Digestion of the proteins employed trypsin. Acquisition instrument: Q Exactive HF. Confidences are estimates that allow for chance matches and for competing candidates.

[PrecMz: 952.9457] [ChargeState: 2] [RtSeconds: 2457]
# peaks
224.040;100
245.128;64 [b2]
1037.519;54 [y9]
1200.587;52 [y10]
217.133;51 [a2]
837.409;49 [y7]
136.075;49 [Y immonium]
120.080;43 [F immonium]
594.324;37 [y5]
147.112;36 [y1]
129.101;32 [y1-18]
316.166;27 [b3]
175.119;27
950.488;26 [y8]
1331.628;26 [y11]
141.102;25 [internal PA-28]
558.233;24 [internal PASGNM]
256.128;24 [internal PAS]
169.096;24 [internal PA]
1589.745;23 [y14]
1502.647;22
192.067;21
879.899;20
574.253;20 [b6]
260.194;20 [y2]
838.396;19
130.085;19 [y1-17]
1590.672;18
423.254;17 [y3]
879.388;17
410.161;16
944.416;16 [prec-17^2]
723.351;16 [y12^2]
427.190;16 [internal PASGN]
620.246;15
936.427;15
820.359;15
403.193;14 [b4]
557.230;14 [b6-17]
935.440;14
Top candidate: FPASGNMYSINEGNYIK
Certainty: 99%
Modifications: none; Calculated monoisotopic mass: 1903.8774 Da; Precursor mass error: -0.3 ppm; Explained intensity: 72%; Bonds covered: 13 of 16; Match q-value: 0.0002; Precursor neutral mass: 1903.877 Da; Order not fixed by the main ion series: F1-P2, N11-E12, G13-N14